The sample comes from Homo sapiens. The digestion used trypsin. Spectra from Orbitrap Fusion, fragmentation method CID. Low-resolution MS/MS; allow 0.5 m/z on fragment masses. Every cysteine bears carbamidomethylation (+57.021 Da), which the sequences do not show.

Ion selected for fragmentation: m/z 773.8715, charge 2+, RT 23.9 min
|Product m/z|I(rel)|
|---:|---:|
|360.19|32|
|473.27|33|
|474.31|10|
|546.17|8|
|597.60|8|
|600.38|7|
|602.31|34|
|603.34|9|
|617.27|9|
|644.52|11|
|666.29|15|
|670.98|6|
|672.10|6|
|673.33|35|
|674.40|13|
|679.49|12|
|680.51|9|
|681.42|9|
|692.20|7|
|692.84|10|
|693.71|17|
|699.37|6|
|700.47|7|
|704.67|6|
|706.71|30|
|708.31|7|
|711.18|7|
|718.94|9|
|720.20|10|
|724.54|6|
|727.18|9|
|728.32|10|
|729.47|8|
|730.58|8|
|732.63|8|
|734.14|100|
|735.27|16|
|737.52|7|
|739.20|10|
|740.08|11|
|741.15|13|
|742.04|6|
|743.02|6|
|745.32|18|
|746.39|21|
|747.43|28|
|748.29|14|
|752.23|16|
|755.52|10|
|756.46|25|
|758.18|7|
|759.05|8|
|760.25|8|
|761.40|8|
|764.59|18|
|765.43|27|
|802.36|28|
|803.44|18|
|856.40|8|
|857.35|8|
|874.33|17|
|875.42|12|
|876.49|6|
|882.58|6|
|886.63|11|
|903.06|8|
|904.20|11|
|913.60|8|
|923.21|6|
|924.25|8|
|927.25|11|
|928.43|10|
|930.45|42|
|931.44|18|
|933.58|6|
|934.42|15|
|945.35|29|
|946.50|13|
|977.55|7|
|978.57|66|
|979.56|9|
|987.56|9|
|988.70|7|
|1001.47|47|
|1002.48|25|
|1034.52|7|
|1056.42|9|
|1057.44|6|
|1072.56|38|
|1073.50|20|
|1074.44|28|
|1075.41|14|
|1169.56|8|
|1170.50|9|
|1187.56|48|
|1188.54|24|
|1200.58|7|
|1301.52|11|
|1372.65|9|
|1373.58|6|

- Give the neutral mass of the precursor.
  In daltons, 1545.728, from (m/z − 1.00728) × 2.

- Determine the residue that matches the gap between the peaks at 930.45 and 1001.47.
  Difference 71.02, in line with alanine (A) (residue mass 71.04).

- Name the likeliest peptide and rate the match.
  1. GMASQAAQEAEINAR | 99%

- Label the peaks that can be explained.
  y(3) 360.19, y(4) 473.27, y(4) isotope 474.31, b(6) 546.17, b(7)-NH3 600.38, y(5) 602.31, y(5) isotope 603.34, b(7) 617.27, y(12)++ 644.52, y(6) 673.33, y(6) isotope 674.40, b(8)-NH3 728.32, b(8) 745.32, y(7) 802.36, y(7) isotope 803.44, b(9)-H2O 856.40, b(9) 874.33, b(9) isotope 875.42, y(8) 930.45, y(8) isotope 931.44, b(10) 945.35, b(10) isotope 946.50, y(9) 1001.47, y(9) isotope 1002.48, b(11)-H2O 1056.42, y(10) 1072.56, y(10) isotope 1073.50, b(11) 1074.44, b(11) isotope 1075.41, b(12)-H2O 1169.56, b(12)-NH3 1170.50, b(12) 1187.56, b(12) isotope 1188.54, y(11) 1200.58, b(13) 1301.52, b(14) 1372.65, b(14) isotope 1373.58